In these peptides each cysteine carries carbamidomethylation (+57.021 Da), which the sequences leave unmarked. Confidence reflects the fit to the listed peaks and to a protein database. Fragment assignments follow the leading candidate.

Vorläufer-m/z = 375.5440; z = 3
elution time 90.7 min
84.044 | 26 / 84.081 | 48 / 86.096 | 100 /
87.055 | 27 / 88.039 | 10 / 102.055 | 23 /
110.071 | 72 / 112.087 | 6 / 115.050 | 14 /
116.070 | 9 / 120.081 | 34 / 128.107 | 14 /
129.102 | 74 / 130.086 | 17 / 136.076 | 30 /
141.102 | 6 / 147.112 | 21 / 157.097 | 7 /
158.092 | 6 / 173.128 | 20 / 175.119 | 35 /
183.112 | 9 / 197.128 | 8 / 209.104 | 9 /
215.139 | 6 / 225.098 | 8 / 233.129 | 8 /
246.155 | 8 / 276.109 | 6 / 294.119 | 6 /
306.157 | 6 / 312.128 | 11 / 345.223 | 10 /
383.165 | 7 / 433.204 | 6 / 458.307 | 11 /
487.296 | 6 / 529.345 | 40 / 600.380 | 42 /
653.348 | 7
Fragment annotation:
175.119,y1 +R
246.155,y2 +A
345.223,y3 +V
458.307,y4 +L
529.345,y5 +A
600.380,y6 +A
115.050,b2 +GG
158.092,y1-NH3
87.055,a2
129.102,GV-CO internal
157.097,GV internal
209.104,HA internal
225.098,SH internal
294.119,SSH-H2O internal
312.128,SSH internal
383.165,SSHA internal
86.096,imm. L/I
110.071,imm. H
112.087,imm. R-NH3
Assignment: GGVSSHAALVAR
P(correct): 99%
Modifications: none
Formula: C47H81N17O15
Calculated mass: 1123.6098 Da
Error: +0.3 ppm
Bond coverage: 7 of 11
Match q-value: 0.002
Precursor neutral mass: 1123.610 Da

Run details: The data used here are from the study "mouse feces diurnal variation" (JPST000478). Protein cleavage by trypsin. Data acquired on Q Exactive.